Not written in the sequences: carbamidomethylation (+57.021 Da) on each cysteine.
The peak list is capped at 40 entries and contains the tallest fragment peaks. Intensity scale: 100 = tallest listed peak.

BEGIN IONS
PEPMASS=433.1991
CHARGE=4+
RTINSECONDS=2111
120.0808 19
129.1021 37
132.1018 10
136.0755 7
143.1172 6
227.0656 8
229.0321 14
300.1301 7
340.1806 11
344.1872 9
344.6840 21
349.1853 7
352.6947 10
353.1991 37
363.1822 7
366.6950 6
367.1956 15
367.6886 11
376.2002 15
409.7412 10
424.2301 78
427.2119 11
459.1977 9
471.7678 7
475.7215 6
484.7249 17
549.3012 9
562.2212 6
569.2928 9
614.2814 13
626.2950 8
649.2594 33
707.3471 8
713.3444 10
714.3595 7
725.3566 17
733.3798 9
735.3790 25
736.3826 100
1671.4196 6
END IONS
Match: KGHTDSVQDISFDHSG
Probability correct: 0.99
Chemical formula: C72H108N22O28; Calculated monoisotopic mass: 1728.7703 Da; Error: -1.8 ppm; Backbone bonds with an ion: 8 of 15; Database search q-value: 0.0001; Measured neutral mass: 1728.767 Da; Order not fixed by the main ion series: K1-T4, D5-S6, F12-D13, H14-G16
What each peak is: 120.0808 Imm-F; 300.1301 y3; 363.1822 b7++; 424.2301 b4; 427.2119 b8++; 475.7215 b9-H2O++; 484.7249 b9++; 562.2212 y5; 626.2950 b6; 649.2594 y6; 707.3471 b7-H2O; 725.3566 b7

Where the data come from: Organism: Homo sapiens. Sample details: material: frontal cortex; clinical group: Alzheimer's disease. Digestion enzyme: Lys-N. Instrument: Orbitrap Eclipse, HCD.